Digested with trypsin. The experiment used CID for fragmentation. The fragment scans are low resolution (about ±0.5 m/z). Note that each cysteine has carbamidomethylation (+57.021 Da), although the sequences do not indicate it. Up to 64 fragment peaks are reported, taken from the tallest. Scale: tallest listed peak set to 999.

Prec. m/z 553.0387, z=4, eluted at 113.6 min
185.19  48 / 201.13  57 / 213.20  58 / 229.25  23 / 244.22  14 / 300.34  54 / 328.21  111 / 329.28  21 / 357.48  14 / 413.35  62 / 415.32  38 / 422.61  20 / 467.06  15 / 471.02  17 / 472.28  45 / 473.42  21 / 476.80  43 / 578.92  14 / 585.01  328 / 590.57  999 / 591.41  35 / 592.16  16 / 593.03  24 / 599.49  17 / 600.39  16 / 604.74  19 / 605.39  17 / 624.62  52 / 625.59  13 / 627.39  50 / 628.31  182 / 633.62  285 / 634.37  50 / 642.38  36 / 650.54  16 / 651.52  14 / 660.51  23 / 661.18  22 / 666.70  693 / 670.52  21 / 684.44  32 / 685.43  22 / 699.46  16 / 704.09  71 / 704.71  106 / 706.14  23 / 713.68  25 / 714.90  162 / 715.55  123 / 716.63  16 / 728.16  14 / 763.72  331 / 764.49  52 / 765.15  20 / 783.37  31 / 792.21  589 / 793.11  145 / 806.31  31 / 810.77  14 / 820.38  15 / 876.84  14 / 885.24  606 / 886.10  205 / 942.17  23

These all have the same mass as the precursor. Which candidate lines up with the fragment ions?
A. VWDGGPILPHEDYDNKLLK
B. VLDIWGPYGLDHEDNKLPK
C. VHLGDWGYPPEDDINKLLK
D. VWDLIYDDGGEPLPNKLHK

Answer: B
The number of matched b and y ions is 6 for A, 21 for B, 6 for C and 5 for D.

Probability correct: 99%
Fragment annotation: 633.62 y(11)^2, 714.90 y(12)^2, 763.72 y(13)^2, 792.21 y(14)^2, 885.24 y(15)^2, 590.57 y(15)^3, 628.31 y(16)^3, 666.70 y(17)^3, 213.20 b(2), 328.21 b(3), 627.39 b(5), 684.44 b(6), 185.19 a(2)